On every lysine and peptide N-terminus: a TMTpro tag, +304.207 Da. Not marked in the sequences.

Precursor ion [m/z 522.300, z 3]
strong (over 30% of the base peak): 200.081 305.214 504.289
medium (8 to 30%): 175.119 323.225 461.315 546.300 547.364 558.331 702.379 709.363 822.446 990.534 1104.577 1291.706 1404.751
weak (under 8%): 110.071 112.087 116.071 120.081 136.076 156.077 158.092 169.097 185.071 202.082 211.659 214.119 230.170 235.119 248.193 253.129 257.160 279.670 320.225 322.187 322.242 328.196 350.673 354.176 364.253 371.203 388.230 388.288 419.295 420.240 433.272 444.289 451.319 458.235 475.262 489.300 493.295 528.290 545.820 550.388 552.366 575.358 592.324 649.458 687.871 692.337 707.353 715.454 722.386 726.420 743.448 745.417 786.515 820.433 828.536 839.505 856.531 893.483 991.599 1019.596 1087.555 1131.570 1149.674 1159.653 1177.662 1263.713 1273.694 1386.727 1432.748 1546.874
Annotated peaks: y1 at 175.119, y3 at 388.230, y4 at 475.262, y5 at 546.300, y6 at 709.363, y7 at 822.446, y8 at 893.483, y9 at 990.534, y10 at 1104.577, b1 at 461.315, b2 at 575.358, b4 at 743.448, b5 at 856.531, b6 at 1019.596, b7^2 at 545.820, b8 at 1177.662, b9 at 1291.706, y1-17 at 158.092, y2-17 at 257.160, y3-17 at 371.203, y4-17 at 458.235, y5-18 at 528.290, y6-17 at 692.337, y10-17 at 1087.555, b2-17 at 558.331, b2-17^2 at 279.670, b3-17^2 at 328.196, b4-17 at 726.420, b5-17 at 839.505, b8-18 at 1159.653, b9-18 at 1273.694, a2 at 547.364, a4 at 715.454, a5 at 828.536, a6 at 991.599, a8 at 1149.674, a9 at 1263.713, Imm-R-17 at 112.087, Imm-Y at 136.076, whole tag at 305.214
Candidates: {"RNPALYASNVR": "99%"}
PTMs: only the fixed ones; Chemical formula: C62[13C]7H114N20[15N]2O19; Theoretical neutral mass: 1563.8806 Da; Intensity explained: 51%; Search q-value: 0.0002; From protein: Lysophosphatidylcholine acyltransferase 1 (Lpcat1, Q3TFD2); Position in protein: 285-295; Neutral mass: 1563.878 Da

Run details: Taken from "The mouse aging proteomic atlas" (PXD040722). The specimen is from Mus musculus. Tissue pulverised in liquid nitrogen; whole-tissue lysate in Laemmli buffer or low-soluble fraction after SDS/water washes; S-Trap trypsin digestion, TMT16plex labelling, high-pH RP fractionation; nano-LC C18 on Orbitrap Fusion Lumos, positive DDA. Conditions of this sample: strain: C57BL/6J; genotype: wild type; mixed in run: ages 6, 15, 24 and 30 months. The peptides come from proteins digested with trypsin. Instrument for these spectra: Orbitrap Fusion Lumos.